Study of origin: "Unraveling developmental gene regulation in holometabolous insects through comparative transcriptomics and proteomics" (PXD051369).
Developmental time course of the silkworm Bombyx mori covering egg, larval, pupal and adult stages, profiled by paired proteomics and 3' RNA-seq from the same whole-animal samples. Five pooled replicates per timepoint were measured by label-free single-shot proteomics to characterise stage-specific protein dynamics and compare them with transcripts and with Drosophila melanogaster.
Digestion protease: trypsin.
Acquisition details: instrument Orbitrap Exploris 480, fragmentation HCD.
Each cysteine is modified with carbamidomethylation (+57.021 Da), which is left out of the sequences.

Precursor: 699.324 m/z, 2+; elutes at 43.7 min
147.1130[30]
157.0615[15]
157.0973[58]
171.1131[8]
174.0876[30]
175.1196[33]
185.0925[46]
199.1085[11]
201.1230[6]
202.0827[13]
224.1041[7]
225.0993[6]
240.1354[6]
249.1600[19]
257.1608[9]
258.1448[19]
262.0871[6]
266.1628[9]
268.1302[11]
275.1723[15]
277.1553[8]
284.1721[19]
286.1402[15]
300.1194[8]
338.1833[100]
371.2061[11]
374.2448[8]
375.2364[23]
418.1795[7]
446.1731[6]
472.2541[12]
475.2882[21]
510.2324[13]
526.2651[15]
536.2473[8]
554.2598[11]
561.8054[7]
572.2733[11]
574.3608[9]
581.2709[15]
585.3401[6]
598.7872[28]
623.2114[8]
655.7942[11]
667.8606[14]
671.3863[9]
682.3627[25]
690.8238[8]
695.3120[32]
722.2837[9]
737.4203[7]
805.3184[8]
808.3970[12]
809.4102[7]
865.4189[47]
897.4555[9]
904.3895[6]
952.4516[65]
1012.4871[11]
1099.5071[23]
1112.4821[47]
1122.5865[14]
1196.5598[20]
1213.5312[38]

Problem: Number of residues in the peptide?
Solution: It has 12 residues.

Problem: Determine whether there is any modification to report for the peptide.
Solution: No modifications to list.

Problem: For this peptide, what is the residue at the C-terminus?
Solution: Lysine [K].

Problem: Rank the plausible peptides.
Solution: NSPSDCYVTVQK
Est. probability: 0.99

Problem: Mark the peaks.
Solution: y1 = 147.1130, a2 = 174.0876, b2 = 202.0827, y2-H2O = 257.1608, y2-NH3 = 258.1448, y2 = 275.1723, int. PSD = 300.1194, y3 = 374.2448, y4 = 475.2882, y5 = 574.3608, y10²⁺ = 598.7872, int. PSDCY = 623.2114, int. PSDCYV = 722.2837, y6 = 737.4203, y7 = 897.4555, y8 = 1012.4871, y9 = 1099.5071, y10 = 1196.5598

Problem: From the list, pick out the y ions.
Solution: y1, y2, y3, y4, y5, y6, y7, y8, y9 and y10.

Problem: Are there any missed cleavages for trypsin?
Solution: No, none.

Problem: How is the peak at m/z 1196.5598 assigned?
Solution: The ion observed at m/z 1196.5598 is y10. It represents the last 10 residues (PSDCYVTVQK), charge 1+.

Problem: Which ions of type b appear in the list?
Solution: b2.